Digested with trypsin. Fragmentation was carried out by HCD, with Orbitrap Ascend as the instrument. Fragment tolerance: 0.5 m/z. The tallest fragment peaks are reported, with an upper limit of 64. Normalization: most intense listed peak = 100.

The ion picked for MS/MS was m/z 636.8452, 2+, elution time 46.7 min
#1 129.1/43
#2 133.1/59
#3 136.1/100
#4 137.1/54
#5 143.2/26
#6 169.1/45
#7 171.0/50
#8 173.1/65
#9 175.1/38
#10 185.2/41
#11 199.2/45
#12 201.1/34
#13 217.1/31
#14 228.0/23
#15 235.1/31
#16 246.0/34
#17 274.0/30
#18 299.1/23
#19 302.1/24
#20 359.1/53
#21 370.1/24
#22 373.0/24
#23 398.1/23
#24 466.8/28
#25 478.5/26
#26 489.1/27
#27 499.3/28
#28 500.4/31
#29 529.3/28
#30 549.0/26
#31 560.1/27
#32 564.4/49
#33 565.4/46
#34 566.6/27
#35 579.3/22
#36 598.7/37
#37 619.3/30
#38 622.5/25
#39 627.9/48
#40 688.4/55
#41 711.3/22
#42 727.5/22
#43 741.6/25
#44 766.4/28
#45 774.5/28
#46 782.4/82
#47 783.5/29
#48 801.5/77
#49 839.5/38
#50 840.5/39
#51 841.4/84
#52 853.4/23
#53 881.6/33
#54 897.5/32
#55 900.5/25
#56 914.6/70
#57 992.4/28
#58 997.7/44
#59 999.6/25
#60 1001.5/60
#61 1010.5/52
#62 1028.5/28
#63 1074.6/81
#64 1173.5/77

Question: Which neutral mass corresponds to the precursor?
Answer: From (m/z − 1.00728) × 2 we get 1271.676 Da.

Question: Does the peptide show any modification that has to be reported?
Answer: Yep: carbamidomethylation on C3 and a heavy SILAC label on K11.

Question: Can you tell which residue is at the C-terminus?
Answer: Residue: lysine (K).

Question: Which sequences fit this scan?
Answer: VVC(cam)LIQNGSFK(+8)
Chance of being right: 99%

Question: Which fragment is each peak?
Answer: [(171.0, "a(2)+"), (199.2, "b(2)+"), (302.1, "y(2)+"), (359.1, "b(3)+"), (627.9, "parent-H2O++"), (688.4, "y(6)+"), (801.5, "y(7)+"), (914.6, "y(8)+"), (1074.6, "y(9)+"), (1173.5, "y(10)+")]

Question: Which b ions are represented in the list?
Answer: b2 and b3.

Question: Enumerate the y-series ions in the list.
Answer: y2, y6, y7, y8, y9 and y10.

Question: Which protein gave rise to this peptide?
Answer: Signal recognition particle subunit SRP72 (SRP72, O76094), residues 52 to 62.